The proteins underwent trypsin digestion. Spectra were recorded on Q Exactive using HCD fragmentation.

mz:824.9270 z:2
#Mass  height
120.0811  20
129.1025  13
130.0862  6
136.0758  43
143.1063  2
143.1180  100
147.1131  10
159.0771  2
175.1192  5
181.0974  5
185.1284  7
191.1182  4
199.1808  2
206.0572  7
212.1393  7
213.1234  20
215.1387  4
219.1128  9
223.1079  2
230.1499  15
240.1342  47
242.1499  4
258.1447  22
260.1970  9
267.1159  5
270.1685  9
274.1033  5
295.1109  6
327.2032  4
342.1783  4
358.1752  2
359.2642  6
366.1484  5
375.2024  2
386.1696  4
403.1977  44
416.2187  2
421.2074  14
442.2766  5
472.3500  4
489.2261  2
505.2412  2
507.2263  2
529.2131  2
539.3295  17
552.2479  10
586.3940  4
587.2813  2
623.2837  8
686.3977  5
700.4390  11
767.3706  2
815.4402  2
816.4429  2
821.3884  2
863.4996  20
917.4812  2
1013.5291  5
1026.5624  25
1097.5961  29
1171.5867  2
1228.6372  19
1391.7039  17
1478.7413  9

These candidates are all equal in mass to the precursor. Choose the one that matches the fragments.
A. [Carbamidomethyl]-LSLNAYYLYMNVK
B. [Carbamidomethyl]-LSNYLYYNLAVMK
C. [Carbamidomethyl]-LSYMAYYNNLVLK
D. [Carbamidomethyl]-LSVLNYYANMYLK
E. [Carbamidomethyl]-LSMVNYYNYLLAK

Candidate C. b and y ions that find a matching peak: 4 for A, 4 for B, 16 for C, 5 for D and 4 for E.

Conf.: 90%
Fragment assignments: 129.1025 [y1-H2O]; 130.0862 [y1-NH3]; 136.0758 [imm Y]; 143.1180 [a1]; 147.1131 [y1]; 230.1499 [a2]; 240.1342 [b2-H2O]; 258.1447 [b2]; 260.1970 [y2]; 267.1159 [int(YM-CO)]; 295.1109 [int(YM)]; 327.2032 [int(NLV)]; 342.1783 [int(NNL)]; 359.2642 [y3]; 366.1484 [int(YMA)]; 403.1977 [b3-H2O]; 421.2074 [b3]; 472.3500 [y4]; 505.2412 [int(YNNL)]; 529.2131 [int(YMAY)]; 552.2479 [b4]; 586.3940 [y5]; 623.2837 [b5]; 700.4390 [y6]; 863.4996 [y7]; 1026.5624 [y8]; 1097.5961 [y9]; 1228.6372 [y10]; 1391.7039 [y11]; 1478.7413 [y12]